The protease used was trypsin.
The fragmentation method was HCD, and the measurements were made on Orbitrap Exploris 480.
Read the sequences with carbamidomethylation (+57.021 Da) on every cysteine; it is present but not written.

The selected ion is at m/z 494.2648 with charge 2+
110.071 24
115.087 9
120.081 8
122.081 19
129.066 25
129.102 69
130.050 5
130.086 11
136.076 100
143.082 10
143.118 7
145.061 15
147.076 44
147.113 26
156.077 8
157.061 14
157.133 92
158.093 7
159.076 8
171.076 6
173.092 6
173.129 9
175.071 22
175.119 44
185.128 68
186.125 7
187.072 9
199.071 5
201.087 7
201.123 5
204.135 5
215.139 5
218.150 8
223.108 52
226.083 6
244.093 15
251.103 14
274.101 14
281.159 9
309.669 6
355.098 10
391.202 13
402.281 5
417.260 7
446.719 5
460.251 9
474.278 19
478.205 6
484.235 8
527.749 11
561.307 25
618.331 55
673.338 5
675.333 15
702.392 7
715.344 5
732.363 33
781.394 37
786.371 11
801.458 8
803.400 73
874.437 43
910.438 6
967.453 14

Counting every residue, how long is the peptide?
Length: 10 residues.

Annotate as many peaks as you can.
175.119 y1; 460.251 y4; 732.363 y7; 803.400 y8; 874.437 y9; 185.128 b2; 158.093 y1-NH3; 786.371 y8-NH3; 157.133 a2

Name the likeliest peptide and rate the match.
* IAAGNTGVER (confidence 99%)

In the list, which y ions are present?
y1, y4, y7, y8 and y9.

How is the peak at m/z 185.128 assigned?
You are looking at b2 at m/z 185.128, which corresponds to the first 2 residues (IA), charge 1+.

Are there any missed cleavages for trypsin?
The peptide contains none.